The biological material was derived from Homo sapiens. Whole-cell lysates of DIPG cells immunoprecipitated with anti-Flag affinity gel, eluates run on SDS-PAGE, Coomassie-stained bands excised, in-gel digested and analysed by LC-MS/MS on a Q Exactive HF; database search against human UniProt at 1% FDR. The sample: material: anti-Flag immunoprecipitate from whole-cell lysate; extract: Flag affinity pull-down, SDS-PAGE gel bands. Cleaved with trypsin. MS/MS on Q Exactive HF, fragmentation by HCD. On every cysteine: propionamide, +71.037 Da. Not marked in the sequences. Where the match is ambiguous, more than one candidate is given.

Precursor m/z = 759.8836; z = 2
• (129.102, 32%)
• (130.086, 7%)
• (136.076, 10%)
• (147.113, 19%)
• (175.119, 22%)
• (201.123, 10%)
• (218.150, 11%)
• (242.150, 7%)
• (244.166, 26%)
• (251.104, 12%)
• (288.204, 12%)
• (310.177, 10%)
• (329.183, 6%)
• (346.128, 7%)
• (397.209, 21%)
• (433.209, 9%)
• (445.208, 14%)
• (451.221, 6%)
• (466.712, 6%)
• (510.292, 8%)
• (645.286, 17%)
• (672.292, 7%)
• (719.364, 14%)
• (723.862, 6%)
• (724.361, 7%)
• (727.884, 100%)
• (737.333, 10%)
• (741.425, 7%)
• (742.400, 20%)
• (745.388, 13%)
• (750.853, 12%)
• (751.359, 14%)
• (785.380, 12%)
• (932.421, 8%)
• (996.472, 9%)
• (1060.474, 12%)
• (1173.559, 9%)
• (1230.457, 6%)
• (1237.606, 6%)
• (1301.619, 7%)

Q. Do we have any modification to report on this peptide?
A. Yes, report oxidation on M7.

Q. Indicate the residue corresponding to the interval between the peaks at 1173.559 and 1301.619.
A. They sit 128.060 apart, and that matches glutamine (Q) (residue mass 128.059).

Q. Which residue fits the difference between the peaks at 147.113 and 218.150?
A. Gap 71.037: alanine (A), residue mass 71.037.

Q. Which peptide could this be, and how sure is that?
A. RQEEELM(ox)QLQAK
Probability: 99%
Competing matches: none

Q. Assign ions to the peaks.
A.
727.884 prec-CH4SO++
129.102 y1-H2O
147.113 y1
785.380 b6
1060.474 b8
218.150 y2
201.123 y2-NH3
1173.559 b9
996.472 b8-CH4SO
932.421 b7
130.086 y1-NH3
672.292 b5
1301.619 b10
466.712 b7++
329.183 y3-NH3

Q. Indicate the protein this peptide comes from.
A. Tyrosine-protein phosphatase non-receptor type 13 (PTPN13, Q12923), residues 482 to 493.

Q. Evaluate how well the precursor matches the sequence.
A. The calculated m/z comes out at 759.8827, for an error of +1.2 ppm.

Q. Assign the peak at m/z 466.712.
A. m/z 466.712 corresponds to b7++, i.e. the first 7 residues (RQEEELM), charge 2+.

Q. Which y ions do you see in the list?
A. y1 and y2.